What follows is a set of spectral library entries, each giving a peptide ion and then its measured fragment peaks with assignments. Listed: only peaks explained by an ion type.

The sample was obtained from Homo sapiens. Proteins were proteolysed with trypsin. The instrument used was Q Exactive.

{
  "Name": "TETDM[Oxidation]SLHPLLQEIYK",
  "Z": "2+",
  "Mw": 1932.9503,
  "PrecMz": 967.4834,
  "productMz": [136.08,147.11,203.10,231.10,258.11,292.16,310.18,332.15,371.19,423.26,447.17,552.30,581.33,680.36,744.40,756.36,793.44,820.44,852.44,867.38,913.38,931.39,935.48,1003.58,1122.64,1140.64,1253.72,1254.60,1340.76,1447.71,1511.70,1560.79,1561.79,1624.79],
  "intensity": [12,22,17,27,9,10,74,7,12,12,8,12,19,10,7,13,11,8,11,19,7,26,47,100,11,32,7,10,10,9,15,7,8,11],
  "ion": ["immonium Y","y1","a2","b2","int QE","y2-H2O","y2","b3","int LQE","y3","b4","y4","int PLLQE","y5","y12²⁺","b13²⁺","y6","y14-CH4SO²⁺","y14²⁺","b8-CH4SO","b8-H2O","b8","precursor-CH4SO²⁺","y8","y9-H2O","y9","y10","b11","y11","b13-CH4SO","b13","b14-CH4SO","b14-CH4SO 13C","b14"]
}
Probability: 0.99